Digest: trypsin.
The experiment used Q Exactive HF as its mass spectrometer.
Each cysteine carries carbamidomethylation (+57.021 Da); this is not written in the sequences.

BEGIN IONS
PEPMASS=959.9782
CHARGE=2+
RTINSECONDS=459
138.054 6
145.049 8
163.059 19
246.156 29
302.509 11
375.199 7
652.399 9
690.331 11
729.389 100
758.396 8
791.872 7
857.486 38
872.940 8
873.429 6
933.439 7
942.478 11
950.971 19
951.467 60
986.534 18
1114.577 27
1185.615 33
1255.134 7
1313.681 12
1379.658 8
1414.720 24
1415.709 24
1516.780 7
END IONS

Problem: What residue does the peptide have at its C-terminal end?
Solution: R, that is, arginine.

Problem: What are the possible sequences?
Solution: SSTQTTQAQEKPKEEAR (almost certain, 99%)

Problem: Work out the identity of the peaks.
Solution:
246.16: y2
375.20: y3
729.39: y6
758.40: y13(2+)
857.49: y7
872.94: y15(2+)
933.44: b9
950.97: p-H2O(2+)
951.47: p-NH3(2+)
986.53: y8
1114.58: y9
1185.62: y10
1313.68: y11
1414.72: y12
1415.71: b13

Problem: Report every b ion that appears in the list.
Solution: b9 and b13.

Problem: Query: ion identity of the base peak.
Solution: Ion y6 is the peak at m/z 729.389: the last 6 residues (PKEEAR), charge 1+.